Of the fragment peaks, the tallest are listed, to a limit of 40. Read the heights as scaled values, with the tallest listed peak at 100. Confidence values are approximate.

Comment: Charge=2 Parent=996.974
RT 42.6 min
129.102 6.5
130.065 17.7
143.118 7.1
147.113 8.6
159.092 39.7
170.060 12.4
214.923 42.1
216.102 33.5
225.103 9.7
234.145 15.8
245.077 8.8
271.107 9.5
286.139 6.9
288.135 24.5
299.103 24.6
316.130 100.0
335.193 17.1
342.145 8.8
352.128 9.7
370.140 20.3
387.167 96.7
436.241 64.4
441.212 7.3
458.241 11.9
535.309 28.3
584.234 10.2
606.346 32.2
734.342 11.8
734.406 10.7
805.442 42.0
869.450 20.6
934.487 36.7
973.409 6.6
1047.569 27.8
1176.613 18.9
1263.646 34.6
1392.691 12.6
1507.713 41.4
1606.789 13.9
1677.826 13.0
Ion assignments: 147.113 (y1), 234.145 (y2), 335.193 (y3), 436.241 (y4), 535.309 (y5), 606.346 (y6), 734.406 (y7), 805.442 (y8), 934.487 (y9), 1047.569 (y10), 1176.613 (y11), 1263.646 (y12), 1392.691 (y13), 1507.713 (y14), 1606.789 (y15), 1677.826 (y16), 316.130 (b2), 387.167 (b3), 129.102 (y1-H2O), 288.135 (a2), 245.077 (int(DE)), 286.139 (int(AVD)), 159.092 (W immonium)
Candidates, best first: {"WEAVDESELEAQAVTTSK": "99%"}
Mods: none; Formula: C85H133N21O34; Calculated monoisotopic mass: 1991.9324 Da; Bonds covered: 16 of 17; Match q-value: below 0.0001; Protein: U2 snRNP-associated SURP motif-containing protein (U2SURP, O15042); Location: 761-778; Organism: Homo sapiens; Order not fixed by the main ion series: W1-E2

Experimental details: Experimental condition: material: SDS-PAGE gel band of immunoprecipitate; treatment: immunoprecipitation with monoclonal antibody; extract: antibody pull-down, in-gel digest. Proteins were proteolysed with trypsin. Fragmentation used: HCD.